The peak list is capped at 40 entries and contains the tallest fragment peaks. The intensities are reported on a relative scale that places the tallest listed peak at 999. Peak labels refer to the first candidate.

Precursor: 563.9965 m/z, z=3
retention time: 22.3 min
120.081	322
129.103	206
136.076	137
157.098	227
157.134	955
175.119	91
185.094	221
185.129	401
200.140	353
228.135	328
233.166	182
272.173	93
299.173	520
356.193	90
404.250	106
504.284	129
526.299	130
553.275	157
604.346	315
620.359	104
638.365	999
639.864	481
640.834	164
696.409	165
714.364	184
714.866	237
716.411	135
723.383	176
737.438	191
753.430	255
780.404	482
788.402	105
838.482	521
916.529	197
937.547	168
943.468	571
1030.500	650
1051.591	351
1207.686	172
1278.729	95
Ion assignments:
* 404.250 = y3
* 638.365 = y5
* 737.438 = y6
* 838.482 = y7
* 937.547 = y8
* 1051.591 = y9
* 526.299 = y9++
* 1207.686 = y11
* 604.346 = y11++
* 1278.729 = y12
* 639.864 = y12++
* 696.409 = y13++
* 185.129 = b2
* 299.173 = b3
* 753.430 = b8
* 129.103 = y1-H2O
* 620.359 = y5-H2O
* 157.134 = a2
* 157.098 = internal-GV
* 200.140 = internal-LN-CO
* 228.135 = internal-LN
* 356.193 = internal-NLAG
Candidate: ALNLAGVNVTVPHKEK
Chance of being right: 99%
Other possibilities: nothing close
PTMs: none
Theoretical neutral mass: 1688.9574 Da
Precursor mass error: +6.1 ppm
Backbone bonds with an ion: 10 of 15
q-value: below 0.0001
Order taken from the database: A1-L2, G6-V7, P12-H13, K14-K16

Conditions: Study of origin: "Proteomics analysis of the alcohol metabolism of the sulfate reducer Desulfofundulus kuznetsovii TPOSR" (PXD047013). The sample originates from Desulfofundulus sp. TPOSR. The sample: strain: TPOSR (DSM 110707); genome: GCF_011393055.1; material: cells; treatment: lactate (20 mM) as electron donor; time: mid-exponential phase. The enzyme used for digestion was trypsin. MS/MS on Orbitrap Exploris 480, fragmentation by HCD.